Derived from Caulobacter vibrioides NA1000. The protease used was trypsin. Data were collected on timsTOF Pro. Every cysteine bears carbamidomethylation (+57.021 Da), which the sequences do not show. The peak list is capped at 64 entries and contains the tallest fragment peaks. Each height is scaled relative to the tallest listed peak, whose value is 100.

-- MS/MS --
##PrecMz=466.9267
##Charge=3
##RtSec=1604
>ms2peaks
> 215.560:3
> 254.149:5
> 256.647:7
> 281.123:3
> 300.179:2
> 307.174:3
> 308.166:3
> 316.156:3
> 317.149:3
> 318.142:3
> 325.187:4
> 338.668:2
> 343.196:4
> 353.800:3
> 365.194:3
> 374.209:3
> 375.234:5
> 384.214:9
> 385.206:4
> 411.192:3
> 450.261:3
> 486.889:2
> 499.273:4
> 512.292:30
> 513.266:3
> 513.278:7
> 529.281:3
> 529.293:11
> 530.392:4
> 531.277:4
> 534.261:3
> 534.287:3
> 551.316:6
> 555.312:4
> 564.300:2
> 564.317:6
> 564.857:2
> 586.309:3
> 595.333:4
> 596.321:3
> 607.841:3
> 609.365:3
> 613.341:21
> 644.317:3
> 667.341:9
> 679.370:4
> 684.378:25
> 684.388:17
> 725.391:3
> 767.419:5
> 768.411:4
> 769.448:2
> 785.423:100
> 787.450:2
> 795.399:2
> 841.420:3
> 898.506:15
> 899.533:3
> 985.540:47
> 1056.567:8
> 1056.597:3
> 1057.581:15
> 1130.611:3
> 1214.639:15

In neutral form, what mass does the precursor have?
With 1.00728 as the proton mass, (m/z − 1.00728) × 3 = 1397.758 Da.

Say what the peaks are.
  375.234 y3 +LSR
  512.292 y4 +H
  256.647 y4^2+
  613.341 y5 +T
  307.174 y5^2+
  684.378 y6 +A
  785.423 y7 +T
  898.506 y8 +I
  985.540 y9 +S
  1056.567 y10 +A
  564.317 y11^2+ +A
  1214.639 y12 +S
  343.196 b4
  595.333 y5-H2O
  596.321 y5-NH3
  667.341 y6-NH3
  767.419 y7-H2O
  384.214 y7-H2O^2+
  555.312 y11-H2O^2+
  254.149 b3-H2O
  325.187 b4-H2O
  768.411 b9-H2O

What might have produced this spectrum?
ALSAASITATHLSR, 99%

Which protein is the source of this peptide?
Argininosuccinate lyase (argH, Q9A683), residues 235 to 248.

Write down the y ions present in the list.
y3, y4, y5, y6, y7, y8, y9, y10, y11 and y12.